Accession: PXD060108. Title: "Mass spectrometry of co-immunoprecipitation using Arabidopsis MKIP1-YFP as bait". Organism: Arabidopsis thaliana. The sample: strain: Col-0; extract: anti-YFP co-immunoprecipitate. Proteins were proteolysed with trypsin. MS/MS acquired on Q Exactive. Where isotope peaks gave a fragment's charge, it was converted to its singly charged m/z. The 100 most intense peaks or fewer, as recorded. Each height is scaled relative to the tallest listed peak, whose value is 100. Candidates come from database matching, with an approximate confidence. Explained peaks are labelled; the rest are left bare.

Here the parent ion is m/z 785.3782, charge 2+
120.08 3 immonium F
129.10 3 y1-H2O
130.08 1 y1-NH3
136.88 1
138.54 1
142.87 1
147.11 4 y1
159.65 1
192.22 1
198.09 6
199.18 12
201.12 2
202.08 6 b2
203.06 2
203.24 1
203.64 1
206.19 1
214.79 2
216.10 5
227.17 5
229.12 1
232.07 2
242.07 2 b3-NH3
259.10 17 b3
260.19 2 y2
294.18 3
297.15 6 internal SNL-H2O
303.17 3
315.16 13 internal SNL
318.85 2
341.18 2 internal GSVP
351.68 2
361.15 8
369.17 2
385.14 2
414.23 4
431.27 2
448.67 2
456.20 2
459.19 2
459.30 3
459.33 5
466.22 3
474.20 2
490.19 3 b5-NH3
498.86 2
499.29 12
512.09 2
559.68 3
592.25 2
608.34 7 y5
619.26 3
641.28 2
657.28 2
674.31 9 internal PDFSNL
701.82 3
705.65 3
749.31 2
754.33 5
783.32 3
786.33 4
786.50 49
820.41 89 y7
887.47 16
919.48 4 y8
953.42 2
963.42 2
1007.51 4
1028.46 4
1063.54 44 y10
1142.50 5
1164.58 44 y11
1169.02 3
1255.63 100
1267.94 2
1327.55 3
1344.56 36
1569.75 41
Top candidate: SNGFTGSVPDFSNLK (0.99)
Modifications: none; Molecular formula: C69H104N18O24; Theoretical neutral mass: 1568.7471 Da; Error: -3.3 ppm; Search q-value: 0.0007; Precursor neutral mass: 1568.742 Da; Cleavage: one end was not made by the enzyme; Residues the ladder does not order: S1-N2, G6-S7, P9-D10, F11-N13